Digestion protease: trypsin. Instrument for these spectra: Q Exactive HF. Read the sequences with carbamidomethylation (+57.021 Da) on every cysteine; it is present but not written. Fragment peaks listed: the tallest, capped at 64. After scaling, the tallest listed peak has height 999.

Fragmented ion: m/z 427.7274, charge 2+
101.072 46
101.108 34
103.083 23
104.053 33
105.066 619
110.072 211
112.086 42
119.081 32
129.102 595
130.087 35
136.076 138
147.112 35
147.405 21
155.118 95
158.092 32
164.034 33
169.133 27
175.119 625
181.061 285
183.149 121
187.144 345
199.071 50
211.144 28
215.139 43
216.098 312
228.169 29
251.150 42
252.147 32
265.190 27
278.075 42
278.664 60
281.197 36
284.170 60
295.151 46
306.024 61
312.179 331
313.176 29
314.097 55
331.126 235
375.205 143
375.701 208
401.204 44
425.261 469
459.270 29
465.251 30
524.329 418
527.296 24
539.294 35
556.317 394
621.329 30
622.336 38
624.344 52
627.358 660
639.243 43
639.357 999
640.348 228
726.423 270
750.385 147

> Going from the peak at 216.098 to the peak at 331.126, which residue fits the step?
Taking the difference yields 115.028, in agreement with aspartate (D), residue mass 115.027.

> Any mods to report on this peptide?
Negative.

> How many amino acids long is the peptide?
The peptide is 7 residues long.

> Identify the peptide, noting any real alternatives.
SQDVLHR, 0.99

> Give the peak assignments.
639.357 (y5) | 175.119 (y1) | 425.261 (y3) | 524.329 (y4) | 312.179 (y2) | 216.098 (b2) | 331.126 (b3) | 110.072 (H immonium) | 375.701 (y6-17^2) | 750.385 (y6-17) | 375.205 (y6-18^2) | 314.097 (b3-17) | 199.071 (b2-17) | 101.072 (Q immonium) | 295.151 (y2-17) | 251.150 (internal LH) | 112.086 (R-17 immonium) | 622.336 (y5-17) | 158.092 (y1-17)

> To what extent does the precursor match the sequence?
By calculation the m/z is 427.7276, which means an error of -0.4 ppm.

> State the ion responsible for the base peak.
It is y5 at m/z 639.357: the last 5 residues (DVLHR), charge 1+.